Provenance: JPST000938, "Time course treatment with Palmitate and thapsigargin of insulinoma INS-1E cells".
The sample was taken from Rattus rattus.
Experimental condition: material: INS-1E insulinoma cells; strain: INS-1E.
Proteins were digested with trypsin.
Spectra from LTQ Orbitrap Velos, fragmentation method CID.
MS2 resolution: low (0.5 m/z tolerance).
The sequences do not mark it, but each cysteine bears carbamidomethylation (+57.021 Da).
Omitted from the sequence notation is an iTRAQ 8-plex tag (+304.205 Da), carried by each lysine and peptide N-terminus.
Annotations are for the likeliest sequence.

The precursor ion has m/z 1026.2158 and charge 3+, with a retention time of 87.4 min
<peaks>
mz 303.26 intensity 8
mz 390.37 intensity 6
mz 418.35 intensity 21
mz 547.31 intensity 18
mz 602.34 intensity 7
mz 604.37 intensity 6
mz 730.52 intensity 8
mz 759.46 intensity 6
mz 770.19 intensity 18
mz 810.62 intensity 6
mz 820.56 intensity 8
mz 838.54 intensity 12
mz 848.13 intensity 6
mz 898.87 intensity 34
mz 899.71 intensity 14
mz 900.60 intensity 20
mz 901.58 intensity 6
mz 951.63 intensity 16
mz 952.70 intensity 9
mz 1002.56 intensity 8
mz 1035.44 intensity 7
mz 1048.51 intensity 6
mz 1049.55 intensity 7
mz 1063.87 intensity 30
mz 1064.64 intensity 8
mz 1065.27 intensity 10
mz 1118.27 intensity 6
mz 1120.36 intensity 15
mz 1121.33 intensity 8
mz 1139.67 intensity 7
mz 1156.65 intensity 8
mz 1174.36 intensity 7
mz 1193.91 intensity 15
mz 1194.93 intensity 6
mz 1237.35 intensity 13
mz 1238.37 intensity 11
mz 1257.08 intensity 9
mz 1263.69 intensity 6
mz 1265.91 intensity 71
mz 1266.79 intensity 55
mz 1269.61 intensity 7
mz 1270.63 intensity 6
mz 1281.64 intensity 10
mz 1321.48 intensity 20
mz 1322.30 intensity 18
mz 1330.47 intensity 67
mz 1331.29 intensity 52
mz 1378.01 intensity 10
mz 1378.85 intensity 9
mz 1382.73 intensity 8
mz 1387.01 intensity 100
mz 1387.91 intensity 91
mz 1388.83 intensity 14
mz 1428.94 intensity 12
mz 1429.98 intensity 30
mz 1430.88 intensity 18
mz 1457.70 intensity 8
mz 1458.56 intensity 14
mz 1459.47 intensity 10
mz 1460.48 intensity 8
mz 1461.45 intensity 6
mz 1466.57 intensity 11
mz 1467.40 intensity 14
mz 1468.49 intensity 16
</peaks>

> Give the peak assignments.
y25++ at 1265.91, y26++ at 1330.47, y17++ at 898.87, y21++ at 1063.87, b1 at 418.35, y9 at 900.60, b2 at 547.31, y14++ or b13++ at 770.19, b6 at 951.63, y22++ at 1120.36, y23++ at 1193.91, y24++ at 1237.35, b5 at 838.54, b10 at 1281.64, b6 iso1 at 952.70, y11 at 1156.65, y13 at 1382.73, y7 at 730.52, b5-H2O at 820.56, y3 at 303.26, y20++ at 1035.44, y11-NH3 at 1139.67, b20++ at 1174.36, y12 at 1269.61, y12 iso1 at 1270.63, a1 at 390.37, b3 at 604.37, b14++ at 848.13, b10-H2O at 1263.69, y9 iso1 at 901.58

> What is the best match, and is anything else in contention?
LEGSFLGGSEAGERLLQQGLAQVEAGR [almost certain]

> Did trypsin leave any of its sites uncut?
The chain stayed uncut after R14, which makes 1.

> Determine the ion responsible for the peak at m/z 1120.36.
The peak at m/z 1120.36 comes from y22++, that is, the last 22 residues (LGGSEAGERLLQQGLAQVEAGR), charge 2+.